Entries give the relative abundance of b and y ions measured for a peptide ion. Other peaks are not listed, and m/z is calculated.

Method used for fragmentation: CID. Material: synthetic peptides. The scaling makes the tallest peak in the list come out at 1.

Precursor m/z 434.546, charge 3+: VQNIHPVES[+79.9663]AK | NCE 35
<pre>
147.113 <0.020> "y1"
218.150 <0.070> "y2"
228.134 <0.310> "b2"
296.664 <0.070> "b5++"
307.133 <0.200> "y5++"
342.177 <0.050> "b3"
355.660 <0.300> "y6++"
385.148 <0.020> "y3"
394.724 <0.020> "b7++"
424.189 <0.130> "y7++"
455.261 <0.030> "b4"
459.246 <0.010> "b8++"
480.731 <0.130> "y8++"
514.191 <0.040> "y4"
537.753 <1.000> "y9++"
542.745 <0.050> "b9++"
578.263 <0.030> "b10++"
592.320 <0.170> "b5"
601.782 <0.290> "y10++"
613.259 <0.040> "y5"
710.312 <0.130> "y6"
847.371 <0.030> "y7"
</pre>

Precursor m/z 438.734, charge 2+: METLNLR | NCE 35
<pre>
175.119 <0.020> "y1"
261.090 <0.470> "b2"
288.203 <0.030> "y2"
362.138 <0.070> "b3"
402.246 <0.080> "y3"
475.222 <0.010> "b4"
515.330 <0.120> "y4"
589.265 <0.010> "b5"
616.378 <1.000> "y5"
745.420 <0.170> "y6"
</pre>

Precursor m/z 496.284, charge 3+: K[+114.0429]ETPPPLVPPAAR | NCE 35
<pre>
207.627 <0.020> "y4++"
256.153 <0.650> "y5++"
305.687 <0.090> "y6++"
317.193 <0.010> "y3"
334.174 <0.050> "b5++"
372.188 <0.030> "b2"
382.701 <0.090> "b6++"
410.756 <0.020> "y8++"
414.246 <0.140> "y4"
439.243 <0.170> "b7++"
459.282 <0.020> "y9++"
473.235 <0.050> "b3"
488.777 <0.650> "b8++"
507.808 <0.010> "y10++"
511.299 <1.000> "y5"
537.303 <0.040> "b9++"
570.288 <0.010> "b4"
610.367 <0.110> "y6"
621.348 <0.040> "b11++"
622.854 <0.070> "y12++"
667.341 <0.010> "b5"
723.451 <0.020> "y7"
820.504 <0.010> "y8"
877.478 <0.140> "b7"
976.546 <0.180> "b8"
</pre>